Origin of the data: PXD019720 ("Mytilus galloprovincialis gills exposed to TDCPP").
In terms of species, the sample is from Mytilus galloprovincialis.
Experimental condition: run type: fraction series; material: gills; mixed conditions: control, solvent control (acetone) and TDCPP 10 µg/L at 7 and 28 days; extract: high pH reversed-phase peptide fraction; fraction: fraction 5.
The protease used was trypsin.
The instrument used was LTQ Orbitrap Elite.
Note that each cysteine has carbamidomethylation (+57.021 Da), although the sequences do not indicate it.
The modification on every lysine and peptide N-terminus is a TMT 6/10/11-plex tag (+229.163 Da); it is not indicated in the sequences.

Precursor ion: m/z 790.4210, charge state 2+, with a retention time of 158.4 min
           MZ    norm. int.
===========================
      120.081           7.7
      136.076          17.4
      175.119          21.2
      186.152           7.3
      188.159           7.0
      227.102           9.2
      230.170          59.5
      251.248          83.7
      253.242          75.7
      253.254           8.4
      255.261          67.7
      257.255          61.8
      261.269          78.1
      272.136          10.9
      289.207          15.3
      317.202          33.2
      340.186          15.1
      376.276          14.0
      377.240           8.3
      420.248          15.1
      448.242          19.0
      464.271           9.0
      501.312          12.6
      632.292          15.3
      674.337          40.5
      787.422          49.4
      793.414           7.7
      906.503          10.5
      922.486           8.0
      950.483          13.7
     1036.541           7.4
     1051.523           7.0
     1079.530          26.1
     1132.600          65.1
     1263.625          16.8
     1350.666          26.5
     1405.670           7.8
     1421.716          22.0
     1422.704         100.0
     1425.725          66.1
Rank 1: SMPELYELVNR (prob. 0.99)
Modifications: only the fixed ones | Formula: C67[13C]4H115N16[15N]O21S | Theoretical neutral mass: 1578.8279 Da | Intensity explained: 40% | Backbone bonds with an ion: 7 of 10 | Measured neutral mass: 1578.827 Da
Explained peaks: 175.12: y1, 501.31: y4, 793.41: y6, 906.50: y7, 1132.60: y9, 317.20: b1, 448.24: b2, 674.34: b4, 787.42: b5, 950.48: b6, 1079.53: b7, 272.14: y2-17, 289.21: a1, 420.25: a2, 922.49: a6, 340.19: PEL internal, 632.29: PELYE internal, 136.08: imm(Y), 230.17: whole tag